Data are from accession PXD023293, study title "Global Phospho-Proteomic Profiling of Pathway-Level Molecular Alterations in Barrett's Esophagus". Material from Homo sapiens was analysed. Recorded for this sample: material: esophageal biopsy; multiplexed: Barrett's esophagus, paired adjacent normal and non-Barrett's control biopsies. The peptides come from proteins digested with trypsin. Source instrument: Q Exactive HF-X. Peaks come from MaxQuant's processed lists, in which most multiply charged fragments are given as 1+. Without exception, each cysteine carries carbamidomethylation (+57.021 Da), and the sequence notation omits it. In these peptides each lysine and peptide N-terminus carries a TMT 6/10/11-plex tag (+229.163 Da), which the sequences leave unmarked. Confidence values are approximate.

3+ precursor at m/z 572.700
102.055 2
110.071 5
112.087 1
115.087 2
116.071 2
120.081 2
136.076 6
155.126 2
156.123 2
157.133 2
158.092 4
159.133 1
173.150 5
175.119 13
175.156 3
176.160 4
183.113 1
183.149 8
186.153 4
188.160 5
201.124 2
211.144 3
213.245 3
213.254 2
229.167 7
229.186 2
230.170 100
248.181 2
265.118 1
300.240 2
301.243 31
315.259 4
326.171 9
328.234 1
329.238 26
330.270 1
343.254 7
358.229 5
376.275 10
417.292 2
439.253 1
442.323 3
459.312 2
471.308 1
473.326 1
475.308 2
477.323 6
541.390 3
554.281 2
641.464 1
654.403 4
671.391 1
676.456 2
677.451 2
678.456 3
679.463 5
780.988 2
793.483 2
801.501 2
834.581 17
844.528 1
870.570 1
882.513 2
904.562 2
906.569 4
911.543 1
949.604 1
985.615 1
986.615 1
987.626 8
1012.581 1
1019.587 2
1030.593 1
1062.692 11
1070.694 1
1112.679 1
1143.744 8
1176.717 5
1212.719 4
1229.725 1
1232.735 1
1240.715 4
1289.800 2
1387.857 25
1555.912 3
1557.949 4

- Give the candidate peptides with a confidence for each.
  {"VPIDIDKTK": "secure, 99%"}

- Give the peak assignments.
  230.170	tag ion
301.243	a1
326.171	internal PID
329.238	b1
376.275	y1
439.253	internal PIDI
459.312	y2-H2O
475.308	y4^2
477.323	y2
554.281	internal PIDID
654.403	b4
834.581	y3
882.513	b6
911.543	internal PIDIDK
949.604	y4
1062.692	y5
1387.857	y8

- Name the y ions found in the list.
  y1, y2, y3, y4, y5 and y8.

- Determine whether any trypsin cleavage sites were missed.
  Missed cleavage count: 1; located after K7.